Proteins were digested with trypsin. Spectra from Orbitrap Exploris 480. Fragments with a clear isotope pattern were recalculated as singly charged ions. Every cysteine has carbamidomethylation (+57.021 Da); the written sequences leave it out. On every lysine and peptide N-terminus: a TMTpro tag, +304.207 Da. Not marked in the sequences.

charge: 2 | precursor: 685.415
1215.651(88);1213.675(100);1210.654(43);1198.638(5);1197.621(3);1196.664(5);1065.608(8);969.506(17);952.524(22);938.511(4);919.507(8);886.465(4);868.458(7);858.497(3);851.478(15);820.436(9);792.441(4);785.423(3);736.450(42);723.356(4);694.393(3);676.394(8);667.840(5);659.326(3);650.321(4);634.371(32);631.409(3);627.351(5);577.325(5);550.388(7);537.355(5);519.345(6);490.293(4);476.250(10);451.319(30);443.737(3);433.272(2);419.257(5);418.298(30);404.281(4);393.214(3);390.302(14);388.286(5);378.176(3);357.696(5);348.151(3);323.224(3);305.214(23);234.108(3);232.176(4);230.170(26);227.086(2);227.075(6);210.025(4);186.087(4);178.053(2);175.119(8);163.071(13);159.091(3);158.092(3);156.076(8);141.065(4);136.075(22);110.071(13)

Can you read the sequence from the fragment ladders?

Precursor (2+) at m/z 685.415: neutral mass 1368.815 Da.

y-ion series, C-terminus onward, starting at 19.018 (water plus a proton):
y1 451.319: +432.301 = K(+304.21)
y2 550.388: +99.069 = V
y 736.450: +186.062 = a gap (could be W, or A + D, or E + G, in either order)
y 851.478: +115.028 = perhaps D
y 952.524: +101.046 = T
Delta mass, final y ion to intact peptide (MH+): 417.30 = L/I with the terminal +304.21

b series, N-terminal residue first, counted from a proton (1.007):
b1 418.298: +417.291 = L/I with the terminal +304.21
b2 519.345: +101.047 = T
b3 634.371: +115.026 = perhaps D
b 820.436: +186.065 = a gap (could be W, or A + D, or E + G, in either order)
b 919.507: +99.071 = V
Spacing between the final b ion and MH+ minus water: 432.31 = K(+304.21)

Partial sequence: LT<115.026><186.065>VK. Read L as L or I.

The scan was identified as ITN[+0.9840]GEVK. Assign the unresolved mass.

- N[+0.9840]: calculated 115.027, observed 115.026
- GE: calculated 186.064, observed 186.065
Total: 1368.811 Da calculated, 1368.815 Da from the precursor.

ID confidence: high, 98%
Fragment annotation:
- 305.214: cleaved tag
- 390.302: a1
- 418.298: b1
- 451.319: y1
- 519.345: b2
- 550.388: y2
- 634.371: b3
- 736.450: y4
- 792.441: a5
- 820.436: b5
- 851.478: y5
- 919.507: b6
- 952.524: y6